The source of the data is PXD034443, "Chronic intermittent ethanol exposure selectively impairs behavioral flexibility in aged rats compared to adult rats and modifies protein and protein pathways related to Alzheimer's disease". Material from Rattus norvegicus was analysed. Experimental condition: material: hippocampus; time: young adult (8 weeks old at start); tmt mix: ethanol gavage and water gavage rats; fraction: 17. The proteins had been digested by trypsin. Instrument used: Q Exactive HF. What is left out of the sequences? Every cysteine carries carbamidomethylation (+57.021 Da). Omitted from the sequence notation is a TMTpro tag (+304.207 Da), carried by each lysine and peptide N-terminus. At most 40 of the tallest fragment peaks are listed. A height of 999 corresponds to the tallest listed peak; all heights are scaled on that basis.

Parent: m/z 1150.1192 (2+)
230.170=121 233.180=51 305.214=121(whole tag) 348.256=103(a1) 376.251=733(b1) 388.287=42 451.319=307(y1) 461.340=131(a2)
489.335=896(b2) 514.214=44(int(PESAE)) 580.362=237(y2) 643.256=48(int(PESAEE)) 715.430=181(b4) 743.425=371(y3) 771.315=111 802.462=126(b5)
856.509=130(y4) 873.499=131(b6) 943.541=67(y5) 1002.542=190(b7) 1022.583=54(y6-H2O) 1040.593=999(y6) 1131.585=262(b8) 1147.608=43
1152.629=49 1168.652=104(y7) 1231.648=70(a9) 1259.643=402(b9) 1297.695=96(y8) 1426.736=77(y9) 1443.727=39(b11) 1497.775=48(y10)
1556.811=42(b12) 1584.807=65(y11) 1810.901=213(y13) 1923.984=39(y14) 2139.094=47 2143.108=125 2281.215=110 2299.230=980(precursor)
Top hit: ALPESAEEQPSLYEK
Confidence: very strong
Competing matches: none close
Formula: C90[13C]14H165N19[15N]4O34
Theoretical neutral mass: 2298.2240 Da
Share of listed intensity explained: 91%
Backbone bonds with an ion: 13 of 14
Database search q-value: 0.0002
Organism: Rattus norvegicus
Neutral mass: 2298.224 Da